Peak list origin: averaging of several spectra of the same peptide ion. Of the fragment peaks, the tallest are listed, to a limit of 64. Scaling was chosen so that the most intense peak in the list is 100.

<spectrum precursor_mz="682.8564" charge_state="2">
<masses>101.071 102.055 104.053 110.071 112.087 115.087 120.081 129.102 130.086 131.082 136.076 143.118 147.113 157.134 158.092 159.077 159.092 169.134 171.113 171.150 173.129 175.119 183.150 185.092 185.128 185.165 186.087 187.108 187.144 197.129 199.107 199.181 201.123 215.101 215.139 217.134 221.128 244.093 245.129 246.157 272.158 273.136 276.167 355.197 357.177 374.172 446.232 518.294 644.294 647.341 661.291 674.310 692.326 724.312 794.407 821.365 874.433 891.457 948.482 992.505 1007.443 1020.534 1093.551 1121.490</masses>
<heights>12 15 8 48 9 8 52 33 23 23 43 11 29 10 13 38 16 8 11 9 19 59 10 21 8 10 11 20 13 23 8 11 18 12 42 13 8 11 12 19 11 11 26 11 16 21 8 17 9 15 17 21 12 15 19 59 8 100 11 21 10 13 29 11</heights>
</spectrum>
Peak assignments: [(102.055, "Imm-E"), (112.087, "Imm-R-NH3"), (120.081, "Imm-F"), (131.082, "a2+"), (158.092, "y1-NH3+"), (159.077, "b2+"), (175.119, "y1+"), (272.158, "b3+"), (276.167, "y2+"), (355.197, "b4-H2O+"), (374.172, "internal PFE"), (446.232, "y7++"), (518.294, "y4+"), (647.341, "y5+"), (794.407, "y6+"), (874.433, "y7-NH3+"), (891.457, "y7+"), (992.505, "y8+"), (1093.551, "y9+")]
Best match: SALTTPFELETR
ID confidence: 99%
Modified residues: none; From protein: Molybdopterin adenylyltransferase (mog, P0AF03); Location: 34-45; Order taken from the database: S1-A2, L9-E10

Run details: The material is from Escherichia coli. Fragmentation method: HCD.